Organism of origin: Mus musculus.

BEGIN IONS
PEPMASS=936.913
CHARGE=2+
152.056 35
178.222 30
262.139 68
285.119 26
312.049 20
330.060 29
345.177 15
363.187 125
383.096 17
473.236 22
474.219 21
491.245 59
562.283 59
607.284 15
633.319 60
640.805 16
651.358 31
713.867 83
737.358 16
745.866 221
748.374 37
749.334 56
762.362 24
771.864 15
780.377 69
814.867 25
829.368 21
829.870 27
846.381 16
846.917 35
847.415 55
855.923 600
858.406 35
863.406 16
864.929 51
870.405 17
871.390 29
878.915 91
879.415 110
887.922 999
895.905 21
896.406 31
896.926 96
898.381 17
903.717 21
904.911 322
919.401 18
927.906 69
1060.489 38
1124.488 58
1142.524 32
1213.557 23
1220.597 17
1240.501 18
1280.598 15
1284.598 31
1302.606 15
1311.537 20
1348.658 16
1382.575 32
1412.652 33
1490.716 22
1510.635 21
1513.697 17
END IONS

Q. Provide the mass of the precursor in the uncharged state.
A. 1871.811 Da, which is the difference m/z − 1.00728 multiplied by 2.

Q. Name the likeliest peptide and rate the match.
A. SQS[+79.9663]PLRGGM[+15.9949]TEAAQTDK (almost certain, 99%)

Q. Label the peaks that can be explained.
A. 262.139 = y2 | 285.119 = b3-98 | 345.177 = y3-18 | 363.187 = y3 | 383.096 = b3 | 473.236 = y4-18 | 474.219 = y4-17 | 491.245 = y4 | 562.283 = y5 | 607.284 = b12-98^2 | 633.319 = y6 | 651.358 = b6-98 | 713.867 = y14-64^2 | 737.358 = y14-17^2 | 745.866 = y14^2 | 749.334 = b6 | 762.362 = y7 | 780.377 = y15-98^2 | 814.867 = b16-98^2 | 829.368 = y15^2 | 829.870 = y15^2 13C | 887.922 = precursor-98^2 | 904.911 = precursor-64^2 | 927.906 = precursor-18^2 | 1060.489 = y11-64 | 1124.488 = y11 | 1142.524 = b11-98 | 1213.557 = b12-98 | 1240.501 = b11 | 1280.598 = y12 | 1284.598 = b13-98 | 1311.537 = b12 | 1382.575 = b13 | 1412.652 = b14-98 | 1490.716 = y14 | 1510.635 = b14 | 1513.697 = b15-98

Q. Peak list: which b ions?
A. b3, b6, b11, b12, b13 and b14.

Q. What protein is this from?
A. BAG family molecular chaperone regulator 3 (Bag3, Q9JLV1), residues 136 to 152.

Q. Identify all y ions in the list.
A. y2, y3, y4, y5, y6, y7, y11, y12, y14 and y15.

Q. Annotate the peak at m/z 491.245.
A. m/z 491.245 corresponds to y4, i.e. the last 4 residues (QTDK), charge 1+.